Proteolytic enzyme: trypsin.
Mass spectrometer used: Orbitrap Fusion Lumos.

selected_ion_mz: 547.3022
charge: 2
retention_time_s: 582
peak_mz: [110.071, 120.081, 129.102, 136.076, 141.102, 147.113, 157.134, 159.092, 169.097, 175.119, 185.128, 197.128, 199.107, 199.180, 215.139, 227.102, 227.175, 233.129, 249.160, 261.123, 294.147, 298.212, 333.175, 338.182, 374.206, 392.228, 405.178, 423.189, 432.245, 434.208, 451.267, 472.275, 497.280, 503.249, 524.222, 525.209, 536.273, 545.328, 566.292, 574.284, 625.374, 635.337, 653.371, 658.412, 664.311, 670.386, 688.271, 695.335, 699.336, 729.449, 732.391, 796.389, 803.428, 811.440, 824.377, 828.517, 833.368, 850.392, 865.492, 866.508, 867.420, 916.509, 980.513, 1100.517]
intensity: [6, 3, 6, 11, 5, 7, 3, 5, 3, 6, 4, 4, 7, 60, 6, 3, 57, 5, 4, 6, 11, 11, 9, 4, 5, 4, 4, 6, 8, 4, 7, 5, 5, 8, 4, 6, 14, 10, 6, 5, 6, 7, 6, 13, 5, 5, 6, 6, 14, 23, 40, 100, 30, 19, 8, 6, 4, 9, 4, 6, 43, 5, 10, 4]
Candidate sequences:
#1 ILAPYLEM(ox)K - near certain, 99%
PTMs: oxidation on M8 | Formula: C51H84N10O14S | Monoisotopic mass: 1092.5889 Da | Explained intensity: 68% | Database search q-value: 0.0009
Peak labels:
796.389	y6
199.180	a2
227.175	b2
867.420	y7
732.391	y6-CH4SO
803.428	y7-CH4SO
536.273	y4
699.336	y5
136.076	imm. Y
294.147	y2
298.212	b3
980.513	y8
850.392	y7-NH3
503.249	PYLE internal
635.337	y5-CH4SO
147.113	y1
129.102	y1-H2O
423.189	y3
261.123	PY internal
233.129	PY-CO internal
374.206	PYL internal
916.509	y8-CH4SO
141.102	AP-CO internal
472.275	y4-CH4SO
405.178	y3-H2O
185.128	LA internal
169.097	AP internal
157.134	LA-CO internal